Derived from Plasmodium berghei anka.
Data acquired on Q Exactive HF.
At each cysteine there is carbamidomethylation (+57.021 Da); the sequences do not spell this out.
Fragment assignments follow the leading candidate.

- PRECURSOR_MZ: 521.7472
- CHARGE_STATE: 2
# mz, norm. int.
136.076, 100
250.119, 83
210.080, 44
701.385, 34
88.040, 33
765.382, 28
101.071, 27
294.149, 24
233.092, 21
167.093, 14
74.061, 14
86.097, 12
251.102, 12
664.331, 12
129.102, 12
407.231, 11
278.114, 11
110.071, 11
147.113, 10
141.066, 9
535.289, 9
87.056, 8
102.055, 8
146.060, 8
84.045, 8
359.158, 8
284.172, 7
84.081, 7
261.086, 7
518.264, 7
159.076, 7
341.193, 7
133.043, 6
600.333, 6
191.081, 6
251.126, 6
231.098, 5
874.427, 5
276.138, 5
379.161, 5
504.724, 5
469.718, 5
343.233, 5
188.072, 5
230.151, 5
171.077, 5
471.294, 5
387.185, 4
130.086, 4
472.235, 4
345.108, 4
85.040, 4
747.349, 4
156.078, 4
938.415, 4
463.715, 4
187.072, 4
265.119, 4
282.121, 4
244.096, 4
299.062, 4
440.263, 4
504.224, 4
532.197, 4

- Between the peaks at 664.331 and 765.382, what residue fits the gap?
  Subtraction gives 101.051, which matches the residue mass of threonine (T) (101.048).

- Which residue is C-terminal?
  The residue is lysine (K).

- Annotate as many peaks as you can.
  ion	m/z
y1 +K	147.113
y2 +M[+15.9949]	294.149
y3 +I	407.231
y4 +Q	535.289
y5 +E	664.331
y6 +T	765.382
b2 +NY	278.114
b3 +T	379.161
y1-H2O	129.102
y1-NH3	130.086
y2-CH4SO	230.151
y2-H2O	276.138
y3-CH4SO	343.233
y4-CH4SO	471.294
y4-NH3	518.264
y5-CH4SO	600.333
y6-CH4SO	701.385
b2-NH3	261.086
a1	87.056
a2	250.119
internal TE	231.098
internal YT	265.119
internal TEQ	359.158
internal TEQI	472.235
imm(T)	74.061
imm(E-H2O)	84.045
imm(K-NH3)	84.081
imm(L/I)	86.097
imm(Q)	101.071
imm(E)	102.055
imm(Y)	136.076
a2 isotope	251.126

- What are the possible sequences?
  1) NYTEQIM[+15.9949]K (0.99)

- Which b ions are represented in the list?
  b2 and b3.

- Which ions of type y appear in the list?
  y1, y2, y3, y4, y5 and y6.

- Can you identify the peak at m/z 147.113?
  Ion: y1. m/z: 147.113. Corresponds to the last residue (K), charge 1+.

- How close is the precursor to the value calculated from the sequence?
  Referenced to the computed m/z of 521.7473, the error is -0.2 ppm.